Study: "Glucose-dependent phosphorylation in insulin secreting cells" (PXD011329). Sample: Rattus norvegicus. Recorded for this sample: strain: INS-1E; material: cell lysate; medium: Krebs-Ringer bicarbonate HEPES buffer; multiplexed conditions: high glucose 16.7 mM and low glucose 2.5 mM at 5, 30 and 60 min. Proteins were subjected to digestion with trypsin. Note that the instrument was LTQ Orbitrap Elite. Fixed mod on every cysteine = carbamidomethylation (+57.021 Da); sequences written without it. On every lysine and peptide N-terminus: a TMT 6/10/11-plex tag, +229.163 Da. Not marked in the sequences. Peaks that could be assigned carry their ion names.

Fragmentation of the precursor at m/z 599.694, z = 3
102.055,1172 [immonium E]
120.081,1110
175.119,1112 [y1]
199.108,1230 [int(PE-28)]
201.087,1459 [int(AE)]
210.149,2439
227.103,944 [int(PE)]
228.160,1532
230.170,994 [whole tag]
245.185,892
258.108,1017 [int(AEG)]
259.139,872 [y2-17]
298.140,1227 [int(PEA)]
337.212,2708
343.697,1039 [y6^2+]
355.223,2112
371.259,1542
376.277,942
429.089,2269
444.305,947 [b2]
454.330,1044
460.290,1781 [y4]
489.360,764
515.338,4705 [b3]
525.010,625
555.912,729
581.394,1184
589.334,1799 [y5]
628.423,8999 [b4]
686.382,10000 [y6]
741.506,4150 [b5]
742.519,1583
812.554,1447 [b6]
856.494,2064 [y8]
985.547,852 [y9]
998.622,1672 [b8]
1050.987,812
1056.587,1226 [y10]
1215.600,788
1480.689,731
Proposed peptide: TIAIIAEGIPEALTR (98%)
Chemical formula: C78[13C]4H142N19[15N]O24; Bonds covered: 11 of 14; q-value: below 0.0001; Order taken from the database: T1-I2, A12-T14